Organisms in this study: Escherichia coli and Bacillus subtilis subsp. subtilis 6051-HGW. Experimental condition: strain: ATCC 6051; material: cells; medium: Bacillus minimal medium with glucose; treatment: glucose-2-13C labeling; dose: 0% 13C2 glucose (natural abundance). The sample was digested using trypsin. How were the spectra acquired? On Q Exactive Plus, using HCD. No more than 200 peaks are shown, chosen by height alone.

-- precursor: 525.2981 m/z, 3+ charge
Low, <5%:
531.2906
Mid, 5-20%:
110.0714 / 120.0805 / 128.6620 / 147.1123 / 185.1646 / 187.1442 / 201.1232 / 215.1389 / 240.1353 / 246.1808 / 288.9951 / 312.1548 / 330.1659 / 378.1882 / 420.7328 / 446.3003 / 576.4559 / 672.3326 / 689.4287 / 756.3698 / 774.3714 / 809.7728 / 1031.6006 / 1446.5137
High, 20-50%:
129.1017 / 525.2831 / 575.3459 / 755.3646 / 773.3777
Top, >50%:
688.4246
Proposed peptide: KQQGTETILESLVK
Probability correct: 0.99
Mods: none
Molecular formula: C68H120N18O24
Calculated mass: 1572.8723 Da
Precursor error: +0.1 ppm
Matched intensity: 77%
Backbone bonds with an ion: 8 of 13
Source protein: Uncharacterized protein YwpF (ywpF, P94588)
Residues: 107-120
Taxon: Bacillus subtilis
Order taken from the database: K1-T5, S11-L12
Assignments: y1 at 147.1123; y2 at 246.1808; y4 at 446.3003; y5 at 575.3459; y6 at 688.4246; y9 at 1031.6006; b6 at 672.3326; b7 at 773.3777; y1-H2O at 129.1017; y4-NH3^2 at 215.1389; b2-NH3 at 240.1353; b2-H2O^2 at 120.0805; b7-H2O at 755.3646; b7-H2O^2 at 378.1882; int. SL at 201.1232; int. LES-H2O at 312.1548; int. LES at 330.1659; y6+i at 689.4287; b7-H2O+i at 756.3698